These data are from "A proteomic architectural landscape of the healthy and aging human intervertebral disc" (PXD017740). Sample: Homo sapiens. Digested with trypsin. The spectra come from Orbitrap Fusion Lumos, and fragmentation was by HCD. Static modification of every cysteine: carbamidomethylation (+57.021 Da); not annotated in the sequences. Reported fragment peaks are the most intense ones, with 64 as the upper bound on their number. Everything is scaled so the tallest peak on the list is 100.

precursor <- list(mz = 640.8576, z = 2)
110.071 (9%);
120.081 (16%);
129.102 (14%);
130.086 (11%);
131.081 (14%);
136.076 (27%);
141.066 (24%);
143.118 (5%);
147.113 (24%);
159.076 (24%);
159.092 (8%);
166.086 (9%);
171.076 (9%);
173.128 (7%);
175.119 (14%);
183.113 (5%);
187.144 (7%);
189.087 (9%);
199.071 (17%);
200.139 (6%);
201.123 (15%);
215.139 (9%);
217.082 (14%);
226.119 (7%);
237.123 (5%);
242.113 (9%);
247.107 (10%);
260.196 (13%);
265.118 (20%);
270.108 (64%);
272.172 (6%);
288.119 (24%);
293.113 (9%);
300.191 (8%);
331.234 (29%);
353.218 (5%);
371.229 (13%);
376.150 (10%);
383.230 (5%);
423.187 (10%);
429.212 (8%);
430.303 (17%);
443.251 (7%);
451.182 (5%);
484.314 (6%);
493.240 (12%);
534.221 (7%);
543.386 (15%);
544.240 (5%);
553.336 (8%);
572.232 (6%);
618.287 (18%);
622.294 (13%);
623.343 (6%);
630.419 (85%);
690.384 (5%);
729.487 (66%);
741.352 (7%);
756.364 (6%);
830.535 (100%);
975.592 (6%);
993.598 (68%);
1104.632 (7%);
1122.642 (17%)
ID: ASEYTVSLVAIK
Probability correct: 99%
Competing matches: n/a
Mods: none; Elemental formula: C58H97N13O19; Calculated monoisotopic mass: 1279.7024 Da; Mass error: -1.3 ppm; Bonds covered: 10 of 11; Source protein: Fibronectin (FN1, P02751); Taxon: Homo sapiens; Neutral mass: 1279.701 Da; Termini: one end was not made by the enzyme; Order not fixed by the main ion series: A1-S2
Identified fragments:
129.102  y1-H2O
130.086  y1-NH3
131.081  a2
136.076  Imm-Y
141.066  b2-H2O
147.113  y1
159.076  b2
173.128  int(TV-CO)
183.113  int(TV-H2O)
189.087  int(SE-CO)
199.071  int(SE-H2O)
201.123  int(TV)
217.082  int(SE)
237.123  int(YT-CO)
247.107  int(YT-H2O)
260.196  y2
265.118  int(YT)
270.108  b3-H2O
288.119  b3
293.113  int(EY)
300.191  int(VSL)
331.234  y3
371.229  int(SLVA)
423.187  a4
430.303  y4
451.182  b4
534.221  b5-H2O
543.386  y5
630.419  y6
729.487  y7
830.535  y8
975.592  y9-H2O
993.598  y9
1104.632  y10-H2O
1122.642  y10